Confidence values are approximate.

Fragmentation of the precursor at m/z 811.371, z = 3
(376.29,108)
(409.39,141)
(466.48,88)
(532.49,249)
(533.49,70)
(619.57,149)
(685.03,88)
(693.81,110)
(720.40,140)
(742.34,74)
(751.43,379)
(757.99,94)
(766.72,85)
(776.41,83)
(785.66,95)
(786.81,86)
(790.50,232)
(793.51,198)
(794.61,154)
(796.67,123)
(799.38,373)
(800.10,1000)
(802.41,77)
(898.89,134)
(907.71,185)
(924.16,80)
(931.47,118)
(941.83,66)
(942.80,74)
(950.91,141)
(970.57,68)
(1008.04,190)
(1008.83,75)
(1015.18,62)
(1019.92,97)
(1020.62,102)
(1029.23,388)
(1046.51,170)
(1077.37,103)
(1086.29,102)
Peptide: FGTGHIYSSC(+57.02)YLDNPTSGVNSR
Confidence in the match: 99%
Mods: carbamidomethylation on C10; Formula: C104H154N30O36S; Monoisotopic mass: 2431.0863 Da; Explained intensity: 51%; Bond coverage: 10 of 21; Residues whose order the peaks leave open: F1-Y7, S9-L12, G18-V19, S21-R22
Fragment matches:
(376.29,108) "y3"
(409.39,141) "y8++"
(466.48,88) "y9++"
(532.49,249) "y5"
(533.49,70) "y5 isotope"
(619.57,149) "y6"
(685.03,88) "b12-H2O++ or y18-H2O+++"
(693.81,110) "b12++"
(720.40,140) "y7"
(742.34,74) "unknown"
(751.43,379) "b13++"
(757.99,94) "unknown"
(766.72,85) "unknown"
(776.41,83) "b7"
(785.66,95) "y14++"
(786.81,86) "unknown"
(790.50,232) "unknown"
(793.51,198) "unknown"
(794.61,154) "unknown"
(796.67,123) "unknown"
(799.38,373) "b14-H2O++ or y8-H2O"
(800.10,1000) "unknown"
(802.41,77) "unknown"
(898.89,134) "unknown"
(907.71,185) "b16++"
(924.16,80) "unknown"
(931.47,118) "y9"
(941.83,66) "unknown"
(942.80,74) "unknown"
(950.91,141) "b17++"
(970.57,68) "b18-H2O++"
(1008.04,190) "unknown"
(1008.83,75) "unknown"
(1015.18,62) "unknown"
(1019.92,97) "unknown"
(1020.62,102) "unknown"
(1029.23,388) "b19++"
(1046.51,170) "y10"
(1077.37,103) "unknown"
(1086.29,102) "b20++"

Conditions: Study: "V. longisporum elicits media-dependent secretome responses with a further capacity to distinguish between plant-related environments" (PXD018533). Sample organism: Verticillium longisporum. Sample conditions: strain: Vl43; material: culture supernatant (exoproteome); medium: simulated xylem medium; time: 4 days in test medium after 4 days pre-culture. The protein sample was treated with trypsin for digestion. Run on LTQ Orbitrap Velos, fragmented with CID. Expect fragment mass errors of up to 0.5 m/z.